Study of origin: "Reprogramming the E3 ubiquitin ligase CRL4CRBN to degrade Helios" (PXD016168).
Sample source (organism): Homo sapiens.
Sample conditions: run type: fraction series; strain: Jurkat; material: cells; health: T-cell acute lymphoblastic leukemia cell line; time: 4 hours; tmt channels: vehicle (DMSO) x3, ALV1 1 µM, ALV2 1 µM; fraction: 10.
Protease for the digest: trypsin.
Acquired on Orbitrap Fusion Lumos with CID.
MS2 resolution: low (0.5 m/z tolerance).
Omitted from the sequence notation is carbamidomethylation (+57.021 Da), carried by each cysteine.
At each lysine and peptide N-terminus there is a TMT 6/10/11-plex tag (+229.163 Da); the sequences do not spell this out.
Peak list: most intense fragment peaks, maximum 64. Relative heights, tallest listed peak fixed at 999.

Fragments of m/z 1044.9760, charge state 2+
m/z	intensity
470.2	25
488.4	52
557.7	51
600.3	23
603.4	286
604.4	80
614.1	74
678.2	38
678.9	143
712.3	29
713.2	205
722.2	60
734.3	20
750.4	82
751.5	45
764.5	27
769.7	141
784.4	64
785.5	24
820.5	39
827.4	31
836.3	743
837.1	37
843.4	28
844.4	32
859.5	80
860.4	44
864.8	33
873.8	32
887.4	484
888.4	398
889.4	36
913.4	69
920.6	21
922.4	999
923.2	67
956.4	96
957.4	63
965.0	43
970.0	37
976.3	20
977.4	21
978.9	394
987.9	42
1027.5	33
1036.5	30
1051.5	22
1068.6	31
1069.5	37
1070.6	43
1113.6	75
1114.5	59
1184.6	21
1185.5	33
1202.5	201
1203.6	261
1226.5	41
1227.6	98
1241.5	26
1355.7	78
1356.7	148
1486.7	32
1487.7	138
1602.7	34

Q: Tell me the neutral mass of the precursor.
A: Using (m/z − 1.00728) × 2, the mass is 2087.937 Da.

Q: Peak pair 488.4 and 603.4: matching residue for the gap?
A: The step is 115.0; aspartate (D) has residue mass 115.0 and matches it.

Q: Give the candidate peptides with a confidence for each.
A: EEDFHPELESLDGDLD
Confidence: almost certain, 99%
Alternative assignments: nothing close

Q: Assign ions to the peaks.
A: 470.2 is b2-H2O+, 488.4 is b2+, 603.4 is b3+, 604.4 is b3+ isotope, 734.3 is y7+, 750.4 is b4+, 751.5 is b4+ isotope, 769.7 is b11-H2O++, 836.3 is b12++, 859.5 is a5+, 887.4 is b5+, 922.4 is b14++, 956.4 is a6+, 978.9 is b15++, 1113.6 is b7+, 1114.5 is b7+ isotope, 1184.6 is y11-H2O+, 1202.5 is y11+, 1226.5 is b8+, 1355.7 is b9+, 1486.7 is y13+

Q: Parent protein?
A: ARF GTPase-activating protein GIT1 (GIT1, Q9Y2X7), residues 621 to 636.

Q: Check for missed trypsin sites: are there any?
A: It has none.

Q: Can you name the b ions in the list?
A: b2, b3, b4, b5, b7, b8, b9, b12, b14 and b15.